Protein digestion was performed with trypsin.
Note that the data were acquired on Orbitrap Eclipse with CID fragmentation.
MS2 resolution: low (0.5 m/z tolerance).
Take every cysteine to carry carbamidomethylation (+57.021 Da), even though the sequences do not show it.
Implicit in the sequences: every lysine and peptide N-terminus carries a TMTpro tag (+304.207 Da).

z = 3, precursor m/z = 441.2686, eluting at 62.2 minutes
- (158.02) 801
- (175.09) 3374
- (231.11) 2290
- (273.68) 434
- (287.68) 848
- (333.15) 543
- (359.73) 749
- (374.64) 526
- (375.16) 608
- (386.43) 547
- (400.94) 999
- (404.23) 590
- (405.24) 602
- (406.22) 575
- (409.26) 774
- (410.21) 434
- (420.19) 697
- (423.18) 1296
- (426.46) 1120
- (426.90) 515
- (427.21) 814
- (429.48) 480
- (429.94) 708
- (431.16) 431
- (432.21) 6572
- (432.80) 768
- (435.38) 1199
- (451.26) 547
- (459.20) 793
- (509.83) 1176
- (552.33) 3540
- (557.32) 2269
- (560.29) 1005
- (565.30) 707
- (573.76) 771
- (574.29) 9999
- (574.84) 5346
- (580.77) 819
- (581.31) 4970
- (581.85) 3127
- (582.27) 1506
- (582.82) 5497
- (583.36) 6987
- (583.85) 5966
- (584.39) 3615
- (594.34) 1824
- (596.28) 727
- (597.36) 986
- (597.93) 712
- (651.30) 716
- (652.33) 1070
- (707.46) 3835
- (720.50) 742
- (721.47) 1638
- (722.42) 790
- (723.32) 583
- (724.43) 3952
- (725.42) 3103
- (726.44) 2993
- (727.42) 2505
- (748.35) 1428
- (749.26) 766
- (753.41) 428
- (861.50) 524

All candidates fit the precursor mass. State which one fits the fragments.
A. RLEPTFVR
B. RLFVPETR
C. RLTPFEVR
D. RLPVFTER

RLPVFTER, candidate D.

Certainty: 99%
Annotated peaks: y1-NH3 = 158.02 | y1 = 175.09 | b1(2+) = 231.11 | b2(2+) = 287.68 | y6(2+) = 374.64 | y3 = 405.24 | parent-H2O(3+) = 435.38 | b5(2+) = 459.20 | b6(2+) = 509.83 | y4 = 552.33 | b2-NH3 = 557.32 | b7(2+) = 574.84 | y5 = 651.30 | y6 = 748.35 | y6 iso1 = 749.26 | y7 = 861.50